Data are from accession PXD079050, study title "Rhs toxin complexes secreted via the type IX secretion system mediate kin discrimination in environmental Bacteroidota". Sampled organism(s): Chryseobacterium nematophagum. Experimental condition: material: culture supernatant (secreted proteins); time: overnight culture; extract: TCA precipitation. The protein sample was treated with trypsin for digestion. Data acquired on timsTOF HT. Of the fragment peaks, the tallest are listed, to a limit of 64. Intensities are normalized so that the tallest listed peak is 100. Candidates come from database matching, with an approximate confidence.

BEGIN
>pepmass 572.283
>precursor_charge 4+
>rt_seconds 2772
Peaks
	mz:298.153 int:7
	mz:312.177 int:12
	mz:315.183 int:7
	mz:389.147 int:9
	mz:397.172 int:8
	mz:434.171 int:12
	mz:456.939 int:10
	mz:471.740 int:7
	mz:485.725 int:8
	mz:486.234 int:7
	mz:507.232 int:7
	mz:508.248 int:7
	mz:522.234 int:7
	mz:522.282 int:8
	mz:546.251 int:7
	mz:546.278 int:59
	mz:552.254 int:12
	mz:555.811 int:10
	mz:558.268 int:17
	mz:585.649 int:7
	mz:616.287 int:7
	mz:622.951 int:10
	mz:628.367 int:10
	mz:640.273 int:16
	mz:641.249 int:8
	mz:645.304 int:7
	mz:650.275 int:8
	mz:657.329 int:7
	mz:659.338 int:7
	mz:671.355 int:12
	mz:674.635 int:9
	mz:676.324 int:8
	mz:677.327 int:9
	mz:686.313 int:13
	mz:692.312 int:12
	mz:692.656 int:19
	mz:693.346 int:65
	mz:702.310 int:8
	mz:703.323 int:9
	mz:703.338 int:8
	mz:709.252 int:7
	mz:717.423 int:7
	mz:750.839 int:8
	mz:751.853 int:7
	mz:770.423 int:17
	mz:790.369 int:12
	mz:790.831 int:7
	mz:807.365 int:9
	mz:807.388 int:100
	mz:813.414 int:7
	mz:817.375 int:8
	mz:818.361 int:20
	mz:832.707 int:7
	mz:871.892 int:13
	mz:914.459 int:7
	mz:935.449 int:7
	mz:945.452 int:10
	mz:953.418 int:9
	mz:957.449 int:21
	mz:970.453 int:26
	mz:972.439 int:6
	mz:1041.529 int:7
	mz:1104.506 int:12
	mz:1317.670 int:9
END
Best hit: LVWKENIDGNFYNFSFHR - 90%
Formula: C108H148N28O28; Calculated mass: 2285.1018 Da; Backbone bonds with an ion: 8 of 17; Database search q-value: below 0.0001; Protein: Lipocalin-like domain-containing protein (D1632_10870, A0A3M7LBG4); Observed mass: 2285.103 Da; Stretches of unproven order: L1-N6, D8-G9, N10-F11, S15-F16, H17-R18
Peak assignments:
mz,ion
807.388,y6
693.346,y5
546.278,y4
970.453,y7
770.423,b6
558.268,WKEN internal
790.369,y6-NH3
312.177,y2
953.418,y7-NH3
807.365,y13-NH3^2
676.324,y5-NH3
702.310,y11^2
315.183,WK internal
616.287,y9^2